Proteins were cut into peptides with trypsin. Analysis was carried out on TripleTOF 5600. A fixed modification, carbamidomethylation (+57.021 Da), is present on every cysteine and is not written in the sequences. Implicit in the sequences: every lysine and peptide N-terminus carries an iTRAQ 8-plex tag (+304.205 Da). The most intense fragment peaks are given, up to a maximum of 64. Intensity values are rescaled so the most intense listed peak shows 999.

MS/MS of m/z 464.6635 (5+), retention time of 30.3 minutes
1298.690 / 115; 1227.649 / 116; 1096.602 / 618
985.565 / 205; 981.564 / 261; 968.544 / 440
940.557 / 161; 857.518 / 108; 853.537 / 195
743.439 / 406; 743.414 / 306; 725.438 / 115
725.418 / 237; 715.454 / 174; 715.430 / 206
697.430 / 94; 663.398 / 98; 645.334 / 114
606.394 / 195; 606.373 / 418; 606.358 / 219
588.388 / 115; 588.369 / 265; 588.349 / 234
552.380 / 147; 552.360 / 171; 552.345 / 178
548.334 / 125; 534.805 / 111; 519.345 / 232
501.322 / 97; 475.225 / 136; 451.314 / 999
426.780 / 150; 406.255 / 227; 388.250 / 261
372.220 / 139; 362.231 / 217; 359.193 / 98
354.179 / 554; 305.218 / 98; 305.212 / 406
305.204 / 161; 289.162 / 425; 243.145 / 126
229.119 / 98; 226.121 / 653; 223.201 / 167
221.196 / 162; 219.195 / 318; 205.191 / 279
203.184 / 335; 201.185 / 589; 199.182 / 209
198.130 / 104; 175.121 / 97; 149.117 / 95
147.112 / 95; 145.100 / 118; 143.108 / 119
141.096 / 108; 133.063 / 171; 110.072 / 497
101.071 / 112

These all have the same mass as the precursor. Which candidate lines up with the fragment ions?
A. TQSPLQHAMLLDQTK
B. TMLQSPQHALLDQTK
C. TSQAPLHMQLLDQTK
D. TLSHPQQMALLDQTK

The answer is D.

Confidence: 0.99
Marked peaks: Imm-Q = 101.07; Imm-H = 110.07; whole tag = 305.21; int(PQQ) = 354.18; b(4)++ = 372.22; b(1)+ = 406.26; y(1)+ = 451.31; b(2)+ = 519.35; y(2)+ = 552.36; b(3)-H2O+ = 588.37; b(3)+ = 606.37; y(3)-NH3+ = 663.40; b(4)-H2O+ = 725.42; b(4)+ = 743.44; b(6)+ = 968.54; b(7)+ = 1096.60; b(8)+ = 1227.65; b(9)+ = 1298.69